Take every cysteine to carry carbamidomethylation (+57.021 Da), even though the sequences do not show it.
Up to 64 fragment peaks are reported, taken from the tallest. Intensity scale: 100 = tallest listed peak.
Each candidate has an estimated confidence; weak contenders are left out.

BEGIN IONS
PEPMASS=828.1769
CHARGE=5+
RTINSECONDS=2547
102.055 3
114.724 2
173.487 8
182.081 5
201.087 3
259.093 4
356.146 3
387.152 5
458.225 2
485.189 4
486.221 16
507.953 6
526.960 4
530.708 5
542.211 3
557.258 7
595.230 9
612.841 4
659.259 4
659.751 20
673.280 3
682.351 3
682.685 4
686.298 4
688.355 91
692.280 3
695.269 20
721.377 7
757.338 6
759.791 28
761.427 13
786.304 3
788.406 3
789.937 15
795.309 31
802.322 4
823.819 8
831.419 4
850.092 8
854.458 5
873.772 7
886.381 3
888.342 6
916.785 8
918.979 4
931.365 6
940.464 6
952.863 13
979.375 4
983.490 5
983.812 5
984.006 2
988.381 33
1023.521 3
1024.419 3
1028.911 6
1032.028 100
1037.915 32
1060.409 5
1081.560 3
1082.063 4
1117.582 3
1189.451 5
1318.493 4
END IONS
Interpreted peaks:
ion	m/z
y11 2+	612.841
y14 2+	761.427
y14 3+	507.953
y15 2+	789.937
y15 3+	526.960
y16 2+	854.458
y17 2+	918.979
y19 2+	1032.028
y19 3+	688.355
y20 2+	1081.560
y20 3+	721.377
y24 3+	850.092
y25 3+	873.772
y26 3+	916.785
y27 3+	940.464
b5	673.280
b6	802.322
b7	931.365
b8	1060.409
b8 2+	530.708
b9	1189.451
b9 2+	595.230
b10	1318.493
b10 2+	659.751
b11 2+	695.269
b12 2+	759.791
b13 2+	795.309
b14 2+	823.819
b15 2+	888.342
b16 2+	952.863
b17 2+	988.381
b18 2+	1037.915
y19-NH3 2+	1023.521
b13-H2O 2+	786.304
b17-H2O 2+	979.375
b18-H2O 2+	1028.911
int. EA	201.087
int. EE	259.093
int. PEE	356.146
int. EAGE	387.152
int. PEEE	485.189
int. PEEEG	542.211
immonium E	102.055
y20 2+ M+1	1082.063
Sequence: REEEEEEEEEAEAGEEAVPEEEGPTVVLNPHPSLGYK
How sure: confident, 99%
PTMs: none | Mass error: -0.6 ppm | Cleavages seen: 19 of 36 | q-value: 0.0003 | From protein: Chromogranin-A (CHGA, P10645) | Organism: Homo sapiens | Precursor neutral mass: 4135.848 Da | Order not shown by the fragments: R1-E5, P19-E20, P24-V26, V27-K37

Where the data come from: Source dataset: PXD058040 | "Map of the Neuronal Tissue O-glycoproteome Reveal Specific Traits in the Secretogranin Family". Species sampled: Homo sapiens. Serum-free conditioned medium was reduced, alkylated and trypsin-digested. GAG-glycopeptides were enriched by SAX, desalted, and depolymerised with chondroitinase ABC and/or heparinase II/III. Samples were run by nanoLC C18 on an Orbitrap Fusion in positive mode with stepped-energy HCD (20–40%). The sample: strain: SH-SY5Y; material: conditioned culture medium (secretome); genotype: wild type; medium: serum-free RPMI. The proteins underwent trypsin digestion. Which instrument and fragmentation? Orbitrap Fusion and HCD.